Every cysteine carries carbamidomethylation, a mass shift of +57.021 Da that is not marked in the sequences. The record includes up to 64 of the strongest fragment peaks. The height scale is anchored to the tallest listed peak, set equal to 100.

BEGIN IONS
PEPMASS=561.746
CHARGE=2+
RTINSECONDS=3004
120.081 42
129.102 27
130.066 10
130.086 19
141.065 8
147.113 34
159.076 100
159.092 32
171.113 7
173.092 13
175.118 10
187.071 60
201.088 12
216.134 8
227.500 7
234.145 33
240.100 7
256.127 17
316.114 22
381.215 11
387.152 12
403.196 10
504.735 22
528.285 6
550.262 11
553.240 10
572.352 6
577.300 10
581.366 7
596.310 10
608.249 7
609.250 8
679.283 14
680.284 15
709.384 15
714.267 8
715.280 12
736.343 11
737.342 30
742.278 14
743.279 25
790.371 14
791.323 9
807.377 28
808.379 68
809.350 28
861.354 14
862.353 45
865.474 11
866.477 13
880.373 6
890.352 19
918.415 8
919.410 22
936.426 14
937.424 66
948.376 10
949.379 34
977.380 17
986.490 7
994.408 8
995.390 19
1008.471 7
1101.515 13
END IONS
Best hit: unknown
Precursor neutral mass: 1121.477 Da

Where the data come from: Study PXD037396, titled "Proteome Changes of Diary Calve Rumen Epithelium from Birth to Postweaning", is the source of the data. The biological source of the sample is Bos taurus. Cleaved with trypsin. Tandem mass spectra were obtained on Q Exactive HF by means of HCD fragmentation.